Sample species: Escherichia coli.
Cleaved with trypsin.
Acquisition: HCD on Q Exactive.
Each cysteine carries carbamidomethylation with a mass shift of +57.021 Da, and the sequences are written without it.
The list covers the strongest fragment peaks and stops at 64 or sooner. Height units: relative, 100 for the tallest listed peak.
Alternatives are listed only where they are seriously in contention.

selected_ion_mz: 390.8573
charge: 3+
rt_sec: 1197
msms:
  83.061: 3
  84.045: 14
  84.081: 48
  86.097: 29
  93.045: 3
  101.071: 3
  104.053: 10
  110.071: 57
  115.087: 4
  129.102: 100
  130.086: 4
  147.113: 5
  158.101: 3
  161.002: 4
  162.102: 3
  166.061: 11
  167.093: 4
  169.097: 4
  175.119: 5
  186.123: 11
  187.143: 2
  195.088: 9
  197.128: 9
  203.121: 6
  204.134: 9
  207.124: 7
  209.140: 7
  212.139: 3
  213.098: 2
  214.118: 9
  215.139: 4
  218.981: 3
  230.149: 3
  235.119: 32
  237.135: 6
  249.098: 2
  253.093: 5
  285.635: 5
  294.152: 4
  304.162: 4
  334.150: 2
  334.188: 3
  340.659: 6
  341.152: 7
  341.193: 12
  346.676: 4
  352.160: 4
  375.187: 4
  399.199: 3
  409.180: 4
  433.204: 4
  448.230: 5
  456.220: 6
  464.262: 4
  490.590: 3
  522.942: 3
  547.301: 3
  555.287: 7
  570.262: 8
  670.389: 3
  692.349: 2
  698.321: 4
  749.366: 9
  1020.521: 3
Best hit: ELMVQHEER 99%
Modified residues: none; Precursor error: +0.1 ppm; Matched intensity: 29%; Source protein: Cytochrome bd-I ubiquinol oxidase subunit 1 (cydA, P0ABJ9); Residues: 309-317; Species: Escherichia coli; Neutral mass: 1169.550 Da
Fragment ions:
- imm H, 110.071
- imm L/I, 86.097
- imm E-H2O, 84.045
- imm M, 104.053
- y4, 570.262
- y5-NH3^2, 341.152
- y5-H2O^2, 340.659
- y1, 175.119
- y4^2, 285.635
- a2, 215.139
- y5, 698.321
- y2, 304.162
- y3, 433.204
- imm Q, 101.071
- y6^2, 399.199